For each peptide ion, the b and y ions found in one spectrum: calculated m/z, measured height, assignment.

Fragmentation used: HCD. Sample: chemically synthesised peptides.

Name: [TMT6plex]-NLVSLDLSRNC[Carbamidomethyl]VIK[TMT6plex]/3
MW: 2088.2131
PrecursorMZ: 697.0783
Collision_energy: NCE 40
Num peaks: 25
344.213 51 b1
376.276 100 y1
457.297 46 b2
489.360 41 y2
556.366 36 b3
588.428 11 y3
609.863 74 y8(2+)
614.367 8 b9(2+)
643.398 28 b4
671.388 5 b10(2+)
748.459 14 y4
751.403 7 b11(2+)
756.482 10 b5
767.435 15 y11(2+)
800.938 5 b12(2+)
816.969 12 y12(2+)
857.480 6 b13(2+)
862.502 18 y5
871.509 66 b6
873.511 13 y13(2+)
984.593 8 b7
1071.625 6 b8
1105.635 3 y7
1533.862 5 y11
1632.930 4 y12

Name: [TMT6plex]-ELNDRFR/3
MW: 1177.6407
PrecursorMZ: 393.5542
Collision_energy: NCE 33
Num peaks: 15
161.597 2 y2(2+)
175.119 50 y1
239.648 100 y3(2+)
297.161 8 y4(2+)
322.187 55 y2
354.183 5 y5(2+)
359.213 99 b1
410.725 58 y6(2+)
429.238 38 b5(2+)
472.297 43 b2
478.288 8 y3
586.340 12 b3
701.367 24 b4
707.358 1 y5
820.442 2 y6

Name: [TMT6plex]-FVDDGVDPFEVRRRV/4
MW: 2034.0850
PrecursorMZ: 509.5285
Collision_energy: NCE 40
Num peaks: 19
118.086 2 y1
274.187 4 y2
293.698 3 y4(2+)
321.195 1 y7(3+)
343.233 7 y5(2+)
353.545 33 y8(3+)
377.239 51 b1
407.754 2 y6(2+)
430.288 3 y3
476.307 40 b2
481.288 21 y7(2+)
529.815 100 y8(2+)
587.328 14 y9(2+)
591.334 50 b3
636.862 2 y10(2+)
665.373 3 y11(2+)
706.361 33 b4
763.382 68 b5
977.478 4 b7

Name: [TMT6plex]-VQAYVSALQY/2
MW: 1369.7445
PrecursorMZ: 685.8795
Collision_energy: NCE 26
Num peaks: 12
182.081 3 y1
310.140 21 y2
329.239 1 b1
423.224 5 y3
457.297 3 b2
528.334 9 b3
691.398 32 b4
790.466 42 b5
877.498 27 b6
948.535 100 b7
1061.619 76 b8
1189.678 3 b9

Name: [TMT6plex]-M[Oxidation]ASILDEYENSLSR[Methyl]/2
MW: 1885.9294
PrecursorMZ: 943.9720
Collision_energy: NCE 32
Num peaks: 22
189.135 44 y1
276.167 8 y2
377.206 39 b1
389.251 5 y3
448.243 18 b2
476.283 8 y4
535.275 24 b3
590.326 39 y5
648.359 23 b4
719.368 9 y6
761.443 15 b5
876.470 48 b6
882.432 37 y7
1005.512 23 b7
1011.474 100 y8
1126.501 43 y9
1168.576 10 b8
1239.585 51 y10
1297.618 10 b9
1352.669 32 y11
1439.701 44 y12
1510.738 43 y13

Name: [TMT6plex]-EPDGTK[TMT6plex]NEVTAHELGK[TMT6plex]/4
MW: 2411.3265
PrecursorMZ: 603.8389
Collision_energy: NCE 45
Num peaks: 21
359.213 76 b1
376.276 68 y1
406.745 10 y5(2+)
433.297 100 y2
456.266 5 b2
543.813 32 b6(2+)
546.381 90 y3
571.292 43 b3
600.835 36 b7(2+)
628.314 12 b4
665.356 87 b8(2+)
675.424 62 y4
685.381 4 y15(3+)
714.890 38 b9(2+)
729.362 4 b5
765.414 36 b10(2+)
800.933 15 b11(2+)
812.483 14 y5
883.520 5 y6
984.568 8 y7
1329.705 4 b8

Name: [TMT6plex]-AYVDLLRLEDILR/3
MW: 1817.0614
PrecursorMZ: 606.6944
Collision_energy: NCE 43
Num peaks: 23
175.119 100 y1
288.203 8 y2
301.207 26 b1
401.287 78 y3
457.775 3 y7(2+)
464.271 30 b2
514.317 1 y8(2+)
516.314 16 y4
530.821 9 b7(2+)
563.339 15 b3
570.859 54 y9(2+)
587.363 2 b8(2+)
628.372 3 y10(2+)
645.357 13 y5
651.885 8 b9(2+)
678.366 85 b4
709.398 86 b10(2+)
758.441 19 y6
759.438 10 y12(2+)
765.940 7 b11(2+)
791.450 17 b5
822.482 5 b12(2+)
904.534 3 b6

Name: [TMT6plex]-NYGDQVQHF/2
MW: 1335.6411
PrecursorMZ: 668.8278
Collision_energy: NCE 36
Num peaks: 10
303.145 39 y2
344.213 14 b1
431.204 2 y3
507.276 13 b2
564.298 14 b3
679.325 79 b4
807.383 100 b5
906.452 44 b6
993.442 1 y8
1034.510 36 b7

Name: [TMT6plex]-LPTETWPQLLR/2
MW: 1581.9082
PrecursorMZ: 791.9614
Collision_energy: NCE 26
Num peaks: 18
175.119 11 y1
288.203 1 y2
343.254 100 b1
440.307 1 b2
541.355 1 b3
620.838 7 y10(2+)
626.398 7 y5
670.397 7 b4
771.445 6 b5
812.478 3 y6
913.525 9 y7
957.524 12 b6
1042.568 2 y8
1143.616 2 y9
1182.636 2 b8
1240.668 88 y10
1295.720 2 b9
1408.804 5 b10